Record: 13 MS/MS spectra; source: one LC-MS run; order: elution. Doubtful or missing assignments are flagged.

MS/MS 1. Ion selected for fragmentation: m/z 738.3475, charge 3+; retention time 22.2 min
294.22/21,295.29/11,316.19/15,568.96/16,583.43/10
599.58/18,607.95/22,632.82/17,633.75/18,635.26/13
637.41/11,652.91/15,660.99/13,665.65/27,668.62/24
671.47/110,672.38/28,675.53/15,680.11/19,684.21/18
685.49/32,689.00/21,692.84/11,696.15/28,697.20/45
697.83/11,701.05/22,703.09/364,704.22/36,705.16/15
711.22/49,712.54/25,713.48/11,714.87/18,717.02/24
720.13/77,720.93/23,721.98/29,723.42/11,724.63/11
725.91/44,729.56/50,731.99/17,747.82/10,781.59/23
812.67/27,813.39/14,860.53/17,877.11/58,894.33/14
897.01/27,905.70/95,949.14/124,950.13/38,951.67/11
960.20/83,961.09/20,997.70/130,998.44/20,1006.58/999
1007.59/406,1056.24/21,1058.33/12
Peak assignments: none
Match: none found

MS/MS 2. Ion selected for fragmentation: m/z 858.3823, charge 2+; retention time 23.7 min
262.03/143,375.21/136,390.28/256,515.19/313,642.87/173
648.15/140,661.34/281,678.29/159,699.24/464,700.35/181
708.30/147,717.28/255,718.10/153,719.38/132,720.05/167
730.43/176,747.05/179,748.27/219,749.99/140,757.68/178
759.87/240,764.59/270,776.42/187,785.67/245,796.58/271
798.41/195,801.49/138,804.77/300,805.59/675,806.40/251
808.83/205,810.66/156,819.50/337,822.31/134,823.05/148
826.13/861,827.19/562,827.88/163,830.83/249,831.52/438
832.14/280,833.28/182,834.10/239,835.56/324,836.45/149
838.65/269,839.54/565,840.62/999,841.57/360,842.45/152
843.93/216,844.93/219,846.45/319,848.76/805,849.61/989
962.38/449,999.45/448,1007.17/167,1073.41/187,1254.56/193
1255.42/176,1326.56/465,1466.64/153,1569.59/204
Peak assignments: [(262.03, "y2"), (390.28, "y4"), (661.34, "y6"), (776.42, "y7"), (962.38, "y9"), (1254.56, "y11"), (764.59, "y13(2+)"), (1326.56, "b11"), (1569.59, "b14"), (1073.41, "y10-18"), (849.61, "p-18(2+)"), (1255.42, "y11 iso1")]
Match: TSLC[+57.0215]YEVSDRDGADK
ID confidence: very likely
Runners-up: none found
Order not shown by the fragments: T1-S2, L3-C4, Y5-E6, V7-S8, R10-D11, G12-A13

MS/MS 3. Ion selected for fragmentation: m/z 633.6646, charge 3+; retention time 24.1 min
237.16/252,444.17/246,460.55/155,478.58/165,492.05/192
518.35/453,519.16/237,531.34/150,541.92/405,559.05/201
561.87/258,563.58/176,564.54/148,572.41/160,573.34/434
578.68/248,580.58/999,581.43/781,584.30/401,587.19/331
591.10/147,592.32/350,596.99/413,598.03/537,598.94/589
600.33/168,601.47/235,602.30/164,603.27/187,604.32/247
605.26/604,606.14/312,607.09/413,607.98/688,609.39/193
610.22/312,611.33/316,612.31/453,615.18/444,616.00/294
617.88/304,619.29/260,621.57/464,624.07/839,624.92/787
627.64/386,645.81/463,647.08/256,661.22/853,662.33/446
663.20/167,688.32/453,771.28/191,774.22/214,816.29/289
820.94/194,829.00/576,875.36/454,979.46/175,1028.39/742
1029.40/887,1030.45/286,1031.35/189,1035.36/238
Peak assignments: none
Match: unknown

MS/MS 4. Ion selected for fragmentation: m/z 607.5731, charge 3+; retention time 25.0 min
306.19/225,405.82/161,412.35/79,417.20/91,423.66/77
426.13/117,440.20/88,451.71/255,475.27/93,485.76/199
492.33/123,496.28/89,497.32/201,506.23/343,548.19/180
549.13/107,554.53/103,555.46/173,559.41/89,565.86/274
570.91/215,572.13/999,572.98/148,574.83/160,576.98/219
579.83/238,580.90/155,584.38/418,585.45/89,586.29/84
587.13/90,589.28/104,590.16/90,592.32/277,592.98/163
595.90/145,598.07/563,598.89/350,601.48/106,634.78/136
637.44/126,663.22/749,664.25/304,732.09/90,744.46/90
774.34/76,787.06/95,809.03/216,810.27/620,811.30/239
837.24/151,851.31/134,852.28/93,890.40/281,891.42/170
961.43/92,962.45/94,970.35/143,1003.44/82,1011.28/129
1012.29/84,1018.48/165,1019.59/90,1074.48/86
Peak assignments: none
Match: unidentified

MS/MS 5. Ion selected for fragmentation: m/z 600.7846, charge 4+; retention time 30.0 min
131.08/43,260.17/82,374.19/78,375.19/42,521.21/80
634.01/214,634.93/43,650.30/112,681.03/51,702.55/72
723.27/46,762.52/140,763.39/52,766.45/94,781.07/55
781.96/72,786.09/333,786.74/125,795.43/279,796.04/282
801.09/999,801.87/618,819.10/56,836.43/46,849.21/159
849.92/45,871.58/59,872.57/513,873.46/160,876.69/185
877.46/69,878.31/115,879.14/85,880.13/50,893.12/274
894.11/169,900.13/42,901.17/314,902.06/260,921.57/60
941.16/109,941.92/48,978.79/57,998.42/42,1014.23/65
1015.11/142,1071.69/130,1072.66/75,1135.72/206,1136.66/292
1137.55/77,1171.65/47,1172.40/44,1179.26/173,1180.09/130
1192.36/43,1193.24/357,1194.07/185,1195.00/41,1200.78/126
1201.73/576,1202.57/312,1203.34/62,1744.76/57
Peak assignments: none
Match: unassigned

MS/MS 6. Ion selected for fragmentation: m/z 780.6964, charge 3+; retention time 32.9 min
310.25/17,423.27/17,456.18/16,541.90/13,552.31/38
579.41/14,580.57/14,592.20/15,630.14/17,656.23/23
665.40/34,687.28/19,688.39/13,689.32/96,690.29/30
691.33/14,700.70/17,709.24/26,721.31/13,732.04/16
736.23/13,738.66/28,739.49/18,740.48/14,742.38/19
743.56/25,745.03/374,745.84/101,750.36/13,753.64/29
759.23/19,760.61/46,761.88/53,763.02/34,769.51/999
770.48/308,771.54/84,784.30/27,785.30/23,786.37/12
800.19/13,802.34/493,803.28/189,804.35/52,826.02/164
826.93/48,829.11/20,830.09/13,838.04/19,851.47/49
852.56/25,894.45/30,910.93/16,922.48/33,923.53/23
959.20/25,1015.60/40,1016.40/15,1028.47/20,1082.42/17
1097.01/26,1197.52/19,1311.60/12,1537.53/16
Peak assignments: none
Match: no peptide assigned

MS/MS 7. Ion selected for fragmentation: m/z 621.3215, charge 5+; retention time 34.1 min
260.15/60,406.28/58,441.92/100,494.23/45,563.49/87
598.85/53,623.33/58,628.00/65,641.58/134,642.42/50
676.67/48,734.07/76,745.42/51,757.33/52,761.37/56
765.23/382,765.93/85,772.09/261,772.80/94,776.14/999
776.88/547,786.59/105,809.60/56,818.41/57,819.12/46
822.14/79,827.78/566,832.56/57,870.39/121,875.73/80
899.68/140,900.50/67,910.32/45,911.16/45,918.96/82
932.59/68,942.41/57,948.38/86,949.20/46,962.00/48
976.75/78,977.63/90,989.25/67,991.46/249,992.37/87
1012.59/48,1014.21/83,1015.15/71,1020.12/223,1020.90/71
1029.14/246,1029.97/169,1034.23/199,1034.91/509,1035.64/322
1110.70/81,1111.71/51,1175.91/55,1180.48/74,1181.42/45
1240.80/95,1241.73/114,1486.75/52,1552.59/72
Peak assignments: none
Match: unidentified

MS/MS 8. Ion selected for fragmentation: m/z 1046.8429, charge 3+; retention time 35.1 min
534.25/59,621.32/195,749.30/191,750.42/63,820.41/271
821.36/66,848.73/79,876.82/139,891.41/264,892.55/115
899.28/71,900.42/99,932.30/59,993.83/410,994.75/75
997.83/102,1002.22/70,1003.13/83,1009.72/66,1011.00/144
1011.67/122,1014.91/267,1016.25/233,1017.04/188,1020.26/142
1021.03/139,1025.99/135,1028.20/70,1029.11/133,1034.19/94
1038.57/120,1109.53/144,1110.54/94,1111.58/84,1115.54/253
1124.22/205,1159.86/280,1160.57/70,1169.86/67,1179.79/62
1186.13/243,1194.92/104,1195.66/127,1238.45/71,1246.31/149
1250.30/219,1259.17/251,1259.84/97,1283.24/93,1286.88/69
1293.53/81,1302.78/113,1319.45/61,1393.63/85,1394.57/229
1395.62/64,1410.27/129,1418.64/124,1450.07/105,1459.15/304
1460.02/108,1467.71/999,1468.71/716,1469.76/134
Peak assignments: none
Match: none found

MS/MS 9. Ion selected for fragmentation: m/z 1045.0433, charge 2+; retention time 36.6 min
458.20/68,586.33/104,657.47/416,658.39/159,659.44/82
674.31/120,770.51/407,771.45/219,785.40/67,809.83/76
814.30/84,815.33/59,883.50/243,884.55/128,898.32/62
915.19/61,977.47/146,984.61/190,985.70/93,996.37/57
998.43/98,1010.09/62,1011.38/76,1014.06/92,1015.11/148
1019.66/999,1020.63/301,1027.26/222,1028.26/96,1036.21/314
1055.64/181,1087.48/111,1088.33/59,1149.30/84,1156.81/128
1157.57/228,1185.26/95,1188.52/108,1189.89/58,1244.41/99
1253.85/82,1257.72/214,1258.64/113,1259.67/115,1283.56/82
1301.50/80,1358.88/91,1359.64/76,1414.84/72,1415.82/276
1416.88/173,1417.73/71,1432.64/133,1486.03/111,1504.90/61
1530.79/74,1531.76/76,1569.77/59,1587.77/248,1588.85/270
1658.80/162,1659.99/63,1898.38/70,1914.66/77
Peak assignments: none
Match: no peptide assigned

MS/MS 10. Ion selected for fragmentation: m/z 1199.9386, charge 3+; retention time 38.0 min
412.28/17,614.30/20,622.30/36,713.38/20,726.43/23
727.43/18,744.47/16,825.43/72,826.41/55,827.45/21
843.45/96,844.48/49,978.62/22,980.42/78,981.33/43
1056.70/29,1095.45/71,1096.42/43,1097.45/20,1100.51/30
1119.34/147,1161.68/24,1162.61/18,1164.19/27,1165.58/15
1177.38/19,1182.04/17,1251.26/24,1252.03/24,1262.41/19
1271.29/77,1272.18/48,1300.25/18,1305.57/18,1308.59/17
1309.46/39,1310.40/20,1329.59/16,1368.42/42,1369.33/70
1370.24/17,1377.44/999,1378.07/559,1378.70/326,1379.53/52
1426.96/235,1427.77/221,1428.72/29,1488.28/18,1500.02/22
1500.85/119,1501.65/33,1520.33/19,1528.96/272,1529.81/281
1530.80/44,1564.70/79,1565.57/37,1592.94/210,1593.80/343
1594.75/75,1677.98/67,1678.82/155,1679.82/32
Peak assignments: none
Match: unknown

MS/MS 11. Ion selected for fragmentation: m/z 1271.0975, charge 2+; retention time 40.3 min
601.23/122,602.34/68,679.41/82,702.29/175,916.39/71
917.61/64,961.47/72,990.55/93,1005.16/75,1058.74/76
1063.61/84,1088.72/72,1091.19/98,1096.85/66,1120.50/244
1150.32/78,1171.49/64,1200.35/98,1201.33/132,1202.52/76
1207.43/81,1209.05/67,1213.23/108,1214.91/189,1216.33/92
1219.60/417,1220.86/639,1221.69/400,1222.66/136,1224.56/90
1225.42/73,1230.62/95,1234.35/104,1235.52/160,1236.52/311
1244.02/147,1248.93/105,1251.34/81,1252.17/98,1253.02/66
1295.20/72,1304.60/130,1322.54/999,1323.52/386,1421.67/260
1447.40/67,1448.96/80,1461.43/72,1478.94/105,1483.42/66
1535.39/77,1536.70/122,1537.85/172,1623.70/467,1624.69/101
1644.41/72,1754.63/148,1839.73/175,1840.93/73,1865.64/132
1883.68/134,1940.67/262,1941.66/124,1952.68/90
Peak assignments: none
Match: no peptide assigned

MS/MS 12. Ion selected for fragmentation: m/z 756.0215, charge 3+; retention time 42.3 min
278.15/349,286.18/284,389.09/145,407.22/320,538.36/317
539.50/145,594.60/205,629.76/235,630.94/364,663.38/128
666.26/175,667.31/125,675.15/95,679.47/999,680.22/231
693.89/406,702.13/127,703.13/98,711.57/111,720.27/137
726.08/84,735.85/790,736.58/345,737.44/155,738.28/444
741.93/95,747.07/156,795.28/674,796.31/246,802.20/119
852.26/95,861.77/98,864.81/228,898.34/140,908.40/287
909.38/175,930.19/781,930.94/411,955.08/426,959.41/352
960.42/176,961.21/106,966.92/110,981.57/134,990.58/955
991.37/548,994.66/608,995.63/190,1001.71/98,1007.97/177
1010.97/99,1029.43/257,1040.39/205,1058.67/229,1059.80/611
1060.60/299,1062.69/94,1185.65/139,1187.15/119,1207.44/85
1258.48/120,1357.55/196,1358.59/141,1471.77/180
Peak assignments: none
Match: unidentified

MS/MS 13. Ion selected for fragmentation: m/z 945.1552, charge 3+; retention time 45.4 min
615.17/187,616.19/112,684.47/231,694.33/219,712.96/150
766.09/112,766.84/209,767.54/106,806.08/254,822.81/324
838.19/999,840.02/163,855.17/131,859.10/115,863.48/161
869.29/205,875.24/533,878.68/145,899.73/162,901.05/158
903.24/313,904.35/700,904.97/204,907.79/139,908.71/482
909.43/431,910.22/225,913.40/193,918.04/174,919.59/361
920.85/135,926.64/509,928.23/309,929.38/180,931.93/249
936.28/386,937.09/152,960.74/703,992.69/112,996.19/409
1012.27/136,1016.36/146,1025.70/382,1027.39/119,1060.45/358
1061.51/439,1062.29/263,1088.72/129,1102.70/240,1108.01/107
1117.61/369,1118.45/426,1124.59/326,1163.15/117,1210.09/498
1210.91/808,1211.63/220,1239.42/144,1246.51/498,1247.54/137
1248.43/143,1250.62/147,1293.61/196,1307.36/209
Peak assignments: none
Match: unknown

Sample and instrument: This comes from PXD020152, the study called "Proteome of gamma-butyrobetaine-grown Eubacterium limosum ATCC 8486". The origin of the sample is Eubacterium limosum. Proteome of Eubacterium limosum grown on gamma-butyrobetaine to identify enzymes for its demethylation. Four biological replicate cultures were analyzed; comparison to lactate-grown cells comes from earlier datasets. The protease used was trypsin. Analysis was carried out on Orbitrap Fusion. Low-resolution MS/MS; allow 0.5 m/z on fragment masses.